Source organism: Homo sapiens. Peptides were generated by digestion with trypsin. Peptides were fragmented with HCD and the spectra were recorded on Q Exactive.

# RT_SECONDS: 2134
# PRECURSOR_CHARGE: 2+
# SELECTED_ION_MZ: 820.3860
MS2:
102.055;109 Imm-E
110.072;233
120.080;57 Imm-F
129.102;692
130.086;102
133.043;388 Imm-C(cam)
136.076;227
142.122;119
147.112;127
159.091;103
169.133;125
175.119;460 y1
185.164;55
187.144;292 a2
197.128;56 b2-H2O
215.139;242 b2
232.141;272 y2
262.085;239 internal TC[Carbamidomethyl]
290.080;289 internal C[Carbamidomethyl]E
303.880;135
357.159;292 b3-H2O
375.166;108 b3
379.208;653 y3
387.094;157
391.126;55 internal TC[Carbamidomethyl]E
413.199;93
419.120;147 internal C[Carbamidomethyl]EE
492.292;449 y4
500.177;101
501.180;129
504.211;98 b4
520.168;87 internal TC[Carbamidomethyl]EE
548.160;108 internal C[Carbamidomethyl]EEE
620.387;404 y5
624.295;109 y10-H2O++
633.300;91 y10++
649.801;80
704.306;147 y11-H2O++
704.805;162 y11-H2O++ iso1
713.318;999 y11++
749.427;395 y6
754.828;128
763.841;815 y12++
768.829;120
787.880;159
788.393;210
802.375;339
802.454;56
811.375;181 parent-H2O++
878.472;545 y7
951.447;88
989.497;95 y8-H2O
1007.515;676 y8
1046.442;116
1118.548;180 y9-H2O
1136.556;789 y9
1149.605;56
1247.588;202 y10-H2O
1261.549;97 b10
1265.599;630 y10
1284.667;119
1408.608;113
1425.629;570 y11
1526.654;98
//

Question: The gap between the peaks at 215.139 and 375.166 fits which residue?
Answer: A gap of 160.027 fits cysteine (C) with carbamidomethylation, residue mass 160.031.

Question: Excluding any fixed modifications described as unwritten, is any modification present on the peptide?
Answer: Yes, it bears carbamidomethylation on C3.

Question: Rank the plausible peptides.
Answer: LTC[Carbamidomethyl]EEEEEKIFGR
Confidence: very high, 99%

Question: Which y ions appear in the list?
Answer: y1, y2, y3, y4, y5, y6, y7, y8, y9, y10, y11 and y12.

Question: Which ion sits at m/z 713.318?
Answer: m/z 713.318 corresponds to y11++, i.e. the last 11 residues (CEEEEEKIFGR), charge 2+.

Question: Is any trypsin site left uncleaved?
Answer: The sequence shows 1: after K9.

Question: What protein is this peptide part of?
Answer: SWI/SNF-related matrix-associated actin-dependent regulator of chromatin subfamily A member 2 (SMARCA2, P51531), residues 1294 to 1306.